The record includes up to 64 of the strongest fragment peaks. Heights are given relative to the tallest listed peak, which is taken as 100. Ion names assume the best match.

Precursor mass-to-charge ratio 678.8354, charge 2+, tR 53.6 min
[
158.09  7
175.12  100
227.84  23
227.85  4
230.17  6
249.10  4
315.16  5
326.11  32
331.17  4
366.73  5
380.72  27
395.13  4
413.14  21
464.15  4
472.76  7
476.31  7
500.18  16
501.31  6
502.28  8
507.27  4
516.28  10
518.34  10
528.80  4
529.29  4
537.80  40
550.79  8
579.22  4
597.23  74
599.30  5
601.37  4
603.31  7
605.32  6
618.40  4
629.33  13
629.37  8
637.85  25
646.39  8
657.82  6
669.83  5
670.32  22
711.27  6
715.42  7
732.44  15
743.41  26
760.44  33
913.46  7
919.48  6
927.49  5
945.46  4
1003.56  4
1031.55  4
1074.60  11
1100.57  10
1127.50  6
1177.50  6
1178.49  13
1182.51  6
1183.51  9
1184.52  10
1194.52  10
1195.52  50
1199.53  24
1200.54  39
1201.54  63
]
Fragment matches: 158.09 -> y(1)-NH3, 175.12 -> y(1), 326.11 -> y(2), 380.72 -> b(4)++, 395.13 -> y(3)-H2O, 413.14 -> y(3), 472.76 -> b(6)++, 500.18 -> y(4), 501.31 -> b(2)-NH3, 507.27 -> b(7)-H2O++, 516.28 -> b(7)++, 518.34 -> b(2), 579.22 -> y(5)-H2O, 597.23 -> y(5), 618.40 -> a(3), 629.37 -> b(3)-NH3, 646.39 -> b(3), 669.83 -> p-H2O++, 670.32 -> p-NH3++, 711.27 -> y(6), 732.44 -> a(4), 743.41 -> b(4)-NH3, 760.44 -> b(4), 927.49 -> b(6)-NH3, 1003.56 -> a(7), 1031.55 -> b(7)
Possible peptides: {"[TMTpro]-GRQNPSSC[Trioxidation]R": "strong, 90%"}
Chemical formula: C45[13C]7H90N18[15N]2O20S | Intensity explained: 50% | Protein's organism: Homo sapiens | Observed mass: 1355.656 Da | Order not shown by the fragments: G1-R2

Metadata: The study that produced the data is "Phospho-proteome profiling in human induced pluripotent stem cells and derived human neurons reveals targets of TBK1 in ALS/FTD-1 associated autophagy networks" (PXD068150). The sample analysed here came from Homo sapiens. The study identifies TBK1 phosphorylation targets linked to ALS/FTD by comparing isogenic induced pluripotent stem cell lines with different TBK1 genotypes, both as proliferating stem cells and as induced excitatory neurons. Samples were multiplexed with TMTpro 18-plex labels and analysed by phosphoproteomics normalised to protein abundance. Experimental condition: method: TMTpro 18-plex, Orbitrap HCD MS2. Cleaved with trypsin. The spectra were recorded with HCD fragmentation.